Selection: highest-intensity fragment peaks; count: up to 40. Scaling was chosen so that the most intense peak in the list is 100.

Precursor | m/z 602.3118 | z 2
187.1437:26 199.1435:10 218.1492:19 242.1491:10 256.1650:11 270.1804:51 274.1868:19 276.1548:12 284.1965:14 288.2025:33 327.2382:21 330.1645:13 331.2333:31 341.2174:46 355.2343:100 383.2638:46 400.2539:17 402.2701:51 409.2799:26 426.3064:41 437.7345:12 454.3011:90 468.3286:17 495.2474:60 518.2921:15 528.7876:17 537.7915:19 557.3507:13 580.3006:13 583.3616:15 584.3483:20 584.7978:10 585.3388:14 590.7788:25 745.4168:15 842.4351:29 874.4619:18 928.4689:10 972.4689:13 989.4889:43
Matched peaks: y2 +KE at 276.1548, y4 +NK at 518.2921, y6 +NI at 745.4168, y7 +E at 874.4619, y7^2+ at 437.7345, y8 +D at 989.4889, y8^2+ at 495.2474, b3 +TID at 330.1645, b8 at 928.4689, b9^2+ +K at 528.7876, y8-17 at 972.4689, a2 at 187.1437
Candidate peptides:
1. TIDENINKKE, probability 99%
Modifications: none | Mass error: -4.3 ppm | Intensity explained: 24% | Bond coverage: 6 of 9 | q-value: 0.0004 | Precursor neutral mass: 1202.609 Da

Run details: Peptides were generated by digestion with trypsin. The measurements used LTQ Orbitrap Velos as the mass spectrometer and CID for fragmentation.